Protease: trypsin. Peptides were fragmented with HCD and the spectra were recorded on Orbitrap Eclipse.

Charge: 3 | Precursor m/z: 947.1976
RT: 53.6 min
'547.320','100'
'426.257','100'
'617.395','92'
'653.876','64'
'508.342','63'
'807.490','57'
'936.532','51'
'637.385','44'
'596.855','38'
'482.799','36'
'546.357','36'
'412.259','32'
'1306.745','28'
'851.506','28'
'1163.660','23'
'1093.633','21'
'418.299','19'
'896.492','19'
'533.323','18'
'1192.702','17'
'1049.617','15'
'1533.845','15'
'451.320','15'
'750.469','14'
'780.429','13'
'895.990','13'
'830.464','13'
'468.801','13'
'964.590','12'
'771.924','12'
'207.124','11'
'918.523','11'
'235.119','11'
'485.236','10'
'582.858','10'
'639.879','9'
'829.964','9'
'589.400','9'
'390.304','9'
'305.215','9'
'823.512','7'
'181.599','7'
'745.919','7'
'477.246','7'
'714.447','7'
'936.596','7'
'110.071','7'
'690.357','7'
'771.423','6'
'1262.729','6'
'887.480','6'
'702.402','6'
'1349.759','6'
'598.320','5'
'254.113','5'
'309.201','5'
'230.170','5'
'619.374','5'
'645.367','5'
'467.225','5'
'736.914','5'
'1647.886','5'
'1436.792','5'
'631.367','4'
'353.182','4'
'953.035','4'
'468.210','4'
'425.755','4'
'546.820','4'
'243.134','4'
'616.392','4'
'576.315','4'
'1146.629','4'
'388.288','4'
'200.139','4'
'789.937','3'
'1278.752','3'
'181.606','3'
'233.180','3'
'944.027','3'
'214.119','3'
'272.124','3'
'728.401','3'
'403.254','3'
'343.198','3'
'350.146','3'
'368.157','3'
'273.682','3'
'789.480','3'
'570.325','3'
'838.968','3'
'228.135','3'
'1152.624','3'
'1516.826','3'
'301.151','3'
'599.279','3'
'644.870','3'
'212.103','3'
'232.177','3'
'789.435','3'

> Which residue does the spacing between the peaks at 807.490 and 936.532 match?
With a residue mass of 129.043, glutamate (E) matches the gap of 129.042.

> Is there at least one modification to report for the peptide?
Yes, modified as follows: a TMTpro tag on the N-terminus and a TMTpro tag on K21.

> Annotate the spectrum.
* 547.320 = b7++
* 426.257 = b5++
* 617.395 = b3+
* 653.876 = b9++
* 508.342 = y2+
* 807.490 = y5+
* 936.532 = y6+
* 637.385 = y3+
* 596.855 = b8++
* 482.799 = b6++
* 546.357 = b2+
* 1306.745 = b9+
* 851.506 = b5+
* 1163.660 = y8+
* 1093.633 = b7+
* 418.299 = b1+
* 896.492 = b14++ M+1
* 1192.702 = b8+
* 1049.617 = y7+
* 1533.845 = y12+
* 451.320 = y1+
* 750.469 = y4+
* 780.429 = b12-H2O++
* 895.990 = b14++
* 830.464 = b13-H2O++ M+1
* 964.590 = b6+
* 207.124 = internal PH-CO
* 918.523 = y6-H2O+
* 235.119 = internal PH
* 485.236 = internal PSSVN
* 829.964 = b13-H2O++
* 589.400 = a3+
* 390.304 = a1+
* 305.215 = whole tag
* 823.512 = a5+
* 745.919 = b11++
* 477.246 = internal PHLE
* 714.447 = b4+
* 936.596 = a6+
* 110.071 = immonium H
* 690.357 = internal PHLEVN
* 1262.729 = y9+
* 887.480 = b14-NH3++
* 702.402 = b10++
* 1349.759 = y10+
* 598.320 = internal PSSVNI
* 254.113 = internal PSS-H2O
* 619.374 = y3-H2O+
* 645.367 = b9-NH3++
* 736.914 = b11-H2O++
* 1647.886 = y13+
* 1436.792 = y11+
* 243.134 = internal LE
* 576.315 = internal PHLEV
* 1146.629 = y8-NH3+
* 200.139 = internal NI-CO
* 789.937 = b12++ M+1
* 1278.752 = a9+
* 944.027 = b15-NH3++
* 214.119 = internal VN
* 272.124 = internal PSS
* 789.480 = y5-H2O+
* 838.968 = b13++
* 228.135 = internal NI
* 1516.826 = y12-NH3+
* 301.151 = internal SVN
* 644.870 = b9-H2O++
* 212.103 = internal NP
* 789.435 = b12++

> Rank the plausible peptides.
(tmtpro)-IQAPHLEVNPSSVNIEGLEGK(tmtpro) (99%)

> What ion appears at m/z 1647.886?
m/z 1647.886 is labelled y13+, which refers to the last 13 residues (NPSSVNIEGLEGK), charge 1+.

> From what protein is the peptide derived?
AHNAK nucleoprotein (Ahnak, E9Q616), residues 355 to 375.

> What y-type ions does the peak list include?
y1, y2, y3, y4, y5, y6, y7, y8, y9, y10, y11, y12 and y13.

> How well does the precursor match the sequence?
The mass error is -0.9 ppm, as the calculated m/z is 947.1985.